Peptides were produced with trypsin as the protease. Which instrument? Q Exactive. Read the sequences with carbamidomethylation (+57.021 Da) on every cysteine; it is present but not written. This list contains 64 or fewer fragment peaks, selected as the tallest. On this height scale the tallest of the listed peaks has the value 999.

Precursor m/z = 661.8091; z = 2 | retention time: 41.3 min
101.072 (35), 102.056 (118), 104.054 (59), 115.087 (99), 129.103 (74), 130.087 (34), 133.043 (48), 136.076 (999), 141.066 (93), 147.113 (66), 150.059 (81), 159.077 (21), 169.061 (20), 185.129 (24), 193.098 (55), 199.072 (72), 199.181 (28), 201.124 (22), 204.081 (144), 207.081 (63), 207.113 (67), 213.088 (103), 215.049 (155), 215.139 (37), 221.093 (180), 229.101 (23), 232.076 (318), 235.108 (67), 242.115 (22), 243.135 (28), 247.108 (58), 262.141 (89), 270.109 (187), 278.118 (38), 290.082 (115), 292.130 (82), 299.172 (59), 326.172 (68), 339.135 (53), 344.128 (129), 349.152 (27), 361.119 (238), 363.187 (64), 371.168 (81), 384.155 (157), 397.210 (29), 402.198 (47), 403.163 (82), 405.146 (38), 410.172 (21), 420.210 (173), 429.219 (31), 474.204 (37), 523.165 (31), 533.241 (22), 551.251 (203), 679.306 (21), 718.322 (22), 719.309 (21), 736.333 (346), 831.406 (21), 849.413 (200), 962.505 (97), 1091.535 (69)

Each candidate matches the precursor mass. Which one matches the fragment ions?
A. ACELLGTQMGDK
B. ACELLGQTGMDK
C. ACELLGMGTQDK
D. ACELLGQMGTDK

Candidate D: ACELLGQMGTDK. b and y ions with a match: 10 for A, 11 for B, 10 for C and 13 for D.

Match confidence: 0.99
Peak assignments: y1+ = 147.113; y2+ = 262.141; y3+ = 363.187; y4+ = 420.210; y5+ = 551.251; y6+ = 679.306; y7+ = 736.333; y8+ = 849.413; y9+ = 962.505; y10+ = 1091.535; b2+ = 232.076; b3+ = 361.119; b4+ = 474.204; y1-H2O+ = 129.103; y1-NH3+ = 130.087; y4-H2O+ = 402.198; y5-H2O+ = 533.241; y7-H2O+ = 718.322; y7-NH3+ = 719.309; y8-H2O+ = 831.406; a2+ = 204.081; int LGQ = 299.172; int CEL = 403.163; int MGTD = 405.146; immonium Q = 101.072; immonium E = 102.056; immonium M = 104.054; immonium C(cam) = 133.043